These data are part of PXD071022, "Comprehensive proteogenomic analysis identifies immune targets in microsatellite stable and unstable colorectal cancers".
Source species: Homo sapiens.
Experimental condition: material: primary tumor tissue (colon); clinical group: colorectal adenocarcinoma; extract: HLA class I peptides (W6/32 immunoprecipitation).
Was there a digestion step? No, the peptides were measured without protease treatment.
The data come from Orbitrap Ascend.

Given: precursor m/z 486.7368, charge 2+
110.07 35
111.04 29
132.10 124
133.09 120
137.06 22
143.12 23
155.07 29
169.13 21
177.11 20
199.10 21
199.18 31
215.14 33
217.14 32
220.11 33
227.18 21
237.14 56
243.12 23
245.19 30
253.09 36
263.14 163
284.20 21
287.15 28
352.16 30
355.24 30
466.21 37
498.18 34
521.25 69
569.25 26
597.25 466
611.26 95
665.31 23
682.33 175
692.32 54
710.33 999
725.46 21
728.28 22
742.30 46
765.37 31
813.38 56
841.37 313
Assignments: 132.10 = y1 +L; 263.14 = y2 +M; 237.14 = b2 +VH; 352.16 = b3 +D; 466.21 = b5 +GG; 597.25 = b6 +M; 710.33 = b7 +L; 841.37 = b8 +M; 692.32 = b7-H2O; 569.25 = a6; 682.33 = a7; 813.38 = a8; 253.09 = HD internal; 110.07 = immonium H
Sequences that fit:
#1 VHDGGMLML: 0.99
Precursor error: +2.2 ppm
Matched intensity: 74%
Bond coverage: 6 of 8
Observed mass: 971.459 Da
Order not shown by the fragments: V1-H2